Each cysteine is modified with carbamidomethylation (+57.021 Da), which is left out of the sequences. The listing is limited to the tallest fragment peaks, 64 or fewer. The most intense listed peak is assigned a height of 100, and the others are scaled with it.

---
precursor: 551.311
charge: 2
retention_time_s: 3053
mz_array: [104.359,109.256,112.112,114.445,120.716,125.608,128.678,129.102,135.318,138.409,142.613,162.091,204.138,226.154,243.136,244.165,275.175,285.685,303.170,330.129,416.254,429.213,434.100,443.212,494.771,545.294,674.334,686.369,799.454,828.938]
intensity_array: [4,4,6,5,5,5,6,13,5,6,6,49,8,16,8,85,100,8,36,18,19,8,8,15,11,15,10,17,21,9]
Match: (+26.02)-IYLEEAIPK
Confidence in the match: 90%
Modifications: an acetaldehyde adduct on the N-terminus | Bonds covered: 5 of 8 | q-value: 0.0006 | Taxon: Flavobacterium johnsoniae | Observed mass: 1100.607 Da
Peak assignments:
- 112.112: a1
- 129.102: y1-H2O
- 226.154: y2-H2O
- 243.136: LE internal
- 244.165: y2
- 275.175: a2
- 303.170: b2
- 330.129: EEA internal
- 416.254: b3
- 443.212: LEEA internal
- 545.294: b4
- 674.334: b5
- 686.369: y6
- 799.454: y7

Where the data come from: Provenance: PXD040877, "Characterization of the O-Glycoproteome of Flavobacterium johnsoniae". Taxon: Flavobacterium johnsoniae UW101. The sample: strain: UW101; extract: SDS-PAGE gel bands, trypsin digest. Digestion was done with trypsin. Analysis was carried out on Orbitrap Fusion Lumos.